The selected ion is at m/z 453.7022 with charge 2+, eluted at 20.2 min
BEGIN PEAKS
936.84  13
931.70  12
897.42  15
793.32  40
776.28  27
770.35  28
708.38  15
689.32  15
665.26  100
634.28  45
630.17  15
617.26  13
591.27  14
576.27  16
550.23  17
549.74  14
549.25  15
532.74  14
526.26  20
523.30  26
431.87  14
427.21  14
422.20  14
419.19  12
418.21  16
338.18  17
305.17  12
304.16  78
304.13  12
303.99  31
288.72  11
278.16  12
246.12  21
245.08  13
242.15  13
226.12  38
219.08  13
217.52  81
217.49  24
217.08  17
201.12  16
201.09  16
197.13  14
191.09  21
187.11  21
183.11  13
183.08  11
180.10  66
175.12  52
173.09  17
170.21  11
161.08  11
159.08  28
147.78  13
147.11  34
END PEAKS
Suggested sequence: LQDMDER (very high, 99%)
Molecular formula: C35H59N11O15S; Backbone bonds with an ion: 6 of 6; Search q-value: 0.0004; Organism: Bos taurus; Observed mass: 905.390 Da; Residues whose order the peaks leave open: none
Identified fragments: 175.12 is y1, 304.16 is y2, 419.19 is y3, 550.23 is y4, 665.26 is y5, 793.32 is y6, 242.15 is b2, 776.28 is y6-NH3

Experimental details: Sample species: Bos taurus. Recorded for this sample: material: testes parenchyma. Enzyme used for proteolysis: trypsin. Measured on Q Exactive (HCD).